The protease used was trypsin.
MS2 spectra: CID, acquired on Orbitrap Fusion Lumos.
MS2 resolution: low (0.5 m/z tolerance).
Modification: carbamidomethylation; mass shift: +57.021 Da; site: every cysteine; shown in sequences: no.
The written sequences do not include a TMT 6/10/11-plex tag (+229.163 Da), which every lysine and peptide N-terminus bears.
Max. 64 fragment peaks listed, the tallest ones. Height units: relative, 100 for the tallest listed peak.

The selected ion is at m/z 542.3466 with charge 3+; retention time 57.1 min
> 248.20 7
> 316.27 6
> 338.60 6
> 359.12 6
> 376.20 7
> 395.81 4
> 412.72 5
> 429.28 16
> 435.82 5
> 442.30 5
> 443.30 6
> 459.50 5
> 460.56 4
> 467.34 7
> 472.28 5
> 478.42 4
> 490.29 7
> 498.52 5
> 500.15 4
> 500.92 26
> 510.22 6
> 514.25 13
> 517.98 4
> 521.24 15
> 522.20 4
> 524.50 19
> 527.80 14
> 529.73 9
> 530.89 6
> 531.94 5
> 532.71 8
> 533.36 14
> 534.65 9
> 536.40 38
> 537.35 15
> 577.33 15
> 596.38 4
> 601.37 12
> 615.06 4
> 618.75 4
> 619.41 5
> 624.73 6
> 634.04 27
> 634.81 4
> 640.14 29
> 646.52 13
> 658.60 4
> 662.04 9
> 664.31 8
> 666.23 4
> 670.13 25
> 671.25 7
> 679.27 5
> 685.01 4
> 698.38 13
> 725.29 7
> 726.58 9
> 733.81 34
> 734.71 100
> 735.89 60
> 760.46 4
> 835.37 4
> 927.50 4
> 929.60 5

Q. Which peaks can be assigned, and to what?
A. 359.12 -> b1; 376.20 -> y1; 467.34 -> y4^2; 472.28 -> b2; 536.40 -> precursor-H2O^3; 577.33 -> y6^2; 634.04 -> y7^2; 733.81 -> y2

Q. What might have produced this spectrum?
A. ELGYTVKK
Posterior probability: 98%

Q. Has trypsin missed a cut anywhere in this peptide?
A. Yes, 1: after K7.

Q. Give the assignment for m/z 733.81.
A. The identity of the m/z 733.81 peak is y2: the last 2 residues (KK), charge 1+.